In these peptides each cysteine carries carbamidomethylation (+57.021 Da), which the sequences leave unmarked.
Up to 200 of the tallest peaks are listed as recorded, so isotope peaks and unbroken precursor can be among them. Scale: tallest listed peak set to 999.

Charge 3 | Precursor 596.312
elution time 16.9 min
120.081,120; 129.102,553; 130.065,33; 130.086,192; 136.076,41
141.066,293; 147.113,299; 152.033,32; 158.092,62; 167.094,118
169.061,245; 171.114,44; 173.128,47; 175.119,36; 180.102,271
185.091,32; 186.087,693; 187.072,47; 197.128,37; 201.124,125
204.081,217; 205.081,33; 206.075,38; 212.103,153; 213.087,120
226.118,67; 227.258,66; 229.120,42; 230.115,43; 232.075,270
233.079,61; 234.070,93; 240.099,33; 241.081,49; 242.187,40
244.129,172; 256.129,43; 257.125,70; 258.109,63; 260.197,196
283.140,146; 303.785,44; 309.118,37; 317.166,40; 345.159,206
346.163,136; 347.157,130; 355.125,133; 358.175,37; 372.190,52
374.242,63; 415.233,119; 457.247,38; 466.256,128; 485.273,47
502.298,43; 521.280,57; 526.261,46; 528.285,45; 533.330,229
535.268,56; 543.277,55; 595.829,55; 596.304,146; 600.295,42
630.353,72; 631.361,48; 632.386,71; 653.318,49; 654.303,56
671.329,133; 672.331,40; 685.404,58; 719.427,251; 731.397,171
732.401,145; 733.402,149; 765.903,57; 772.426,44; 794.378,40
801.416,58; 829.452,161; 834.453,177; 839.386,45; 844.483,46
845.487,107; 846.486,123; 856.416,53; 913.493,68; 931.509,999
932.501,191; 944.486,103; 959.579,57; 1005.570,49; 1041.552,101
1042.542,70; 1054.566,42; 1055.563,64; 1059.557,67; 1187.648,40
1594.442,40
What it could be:
- ANADLDKQPDSVSSVLK	99%
PTMs: none
Calculated mass: 1785.9109 Da
Share of listed intensity explained: 52%
Bond coverage: 12 of 16
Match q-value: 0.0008
From protein: HTH-type transcriptional regulator KdgR (kdgR, P76268)
Fragment ions: [(129.10, "y(1)-H2O"), (130.09, "y(1)-NH3"), (147.11, "y(1)"), (158.09, "a(2)"), (169.06, "b(2)-NH3"), (185.09, "PD-CO internal"), (186.09, "b(2)"), (187.07, "AD internal"), (201.12, "DL-CO internal"), (213.09, "PD internal"), (226.12, "QP internal"), (229.12, "DL internal"), (240.10, "b(3)-NH3"), (242.19, "y(2)-H2O"), (244.13, "DK internal"), (257.13, "b(3)"), (260.20, "y(2)"), (355.13, "b(4)-NH3"), (372.19, "DKQ internal"), (457.25, "y(9)-H2O++"), (466.26, "y(9)++"), (485.27, "LDKQ internal"), (521.28, "y(10)-H2O++"), (533.33, "y(5)"), (632.39, "y(6)"), (671.33, "b(13)++"), (719.43, "y(7)"), (765.90, "y(14)++"), (801.42, "y(15)++"), (834.45, "y(8)"), (839.39, "b(8)-NH3"), (856.42, "b(8)"), (913.49, "y(9)-H2O"), (931.51, "y(9)"), (1041.55, "y(10)-H2O"), (1042.54, "y(10)-NH3"), (1059.56, "y(10)"), (1187.65, "y(11)")]

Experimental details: The sample analysed here came from Escherichia coli. The sample: strain: JW0336 (Keio collection, lacI deletion); material: affinity-purified Pdu microcompartments; treatment: L-arabinose induction; dose: 0.4% L-arabinose; time: 1 h induction; medium: M9 minimal medium with 0.2% glucose; extract: SDS-PAGE gel band tryptic digest; method: nanoLC C18, solariX XR FT-ICR, HCD MS/MS. The protein sample was treated with trypsin for digestion. Spectra were acquired by HCD fragmentation.